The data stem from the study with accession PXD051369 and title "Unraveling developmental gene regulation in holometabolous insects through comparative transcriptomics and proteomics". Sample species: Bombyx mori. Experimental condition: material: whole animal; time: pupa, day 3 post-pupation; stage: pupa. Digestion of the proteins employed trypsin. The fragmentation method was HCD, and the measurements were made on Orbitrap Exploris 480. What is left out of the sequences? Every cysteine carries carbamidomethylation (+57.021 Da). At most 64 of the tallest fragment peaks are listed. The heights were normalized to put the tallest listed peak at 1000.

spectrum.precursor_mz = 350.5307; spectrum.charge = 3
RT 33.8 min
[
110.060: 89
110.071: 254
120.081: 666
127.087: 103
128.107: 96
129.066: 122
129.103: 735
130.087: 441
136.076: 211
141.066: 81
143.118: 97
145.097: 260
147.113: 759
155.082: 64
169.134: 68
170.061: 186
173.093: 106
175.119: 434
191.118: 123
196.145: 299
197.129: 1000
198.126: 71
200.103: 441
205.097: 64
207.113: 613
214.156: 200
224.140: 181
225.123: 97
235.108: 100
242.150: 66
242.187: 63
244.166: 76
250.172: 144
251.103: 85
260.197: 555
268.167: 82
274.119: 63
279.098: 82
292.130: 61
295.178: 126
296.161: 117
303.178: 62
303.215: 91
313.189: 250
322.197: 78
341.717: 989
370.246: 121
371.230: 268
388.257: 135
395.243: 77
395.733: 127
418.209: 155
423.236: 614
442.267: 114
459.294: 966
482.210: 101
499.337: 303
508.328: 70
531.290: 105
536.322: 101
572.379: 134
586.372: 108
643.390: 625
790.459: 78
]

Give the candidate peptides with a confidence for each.
ATSFGSPVKR, 0.99

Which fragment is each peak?
120.081 is imm(F); 643.390 is y(6); 175.119 is y(1); 499.337 is y(4); 145.097 is a(2); 250.172 is y(4)++; 395.733 is y(7)++; 586.372 is y(5); 173.093 is b(2); 303.215 is y(2); 790.459 is y(7); 322.197 is y(6)++; 155.082 is b(2)-H2O; 274.119 is internal SFG-H2O; 292.130 is internal SFG

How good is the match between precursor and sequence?
theoretical_mz=350.5295; error=+3.5 ppm.

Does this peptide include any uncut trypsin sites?
No cut occurred after K9, so the count is 1.

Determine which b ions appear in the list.
b2.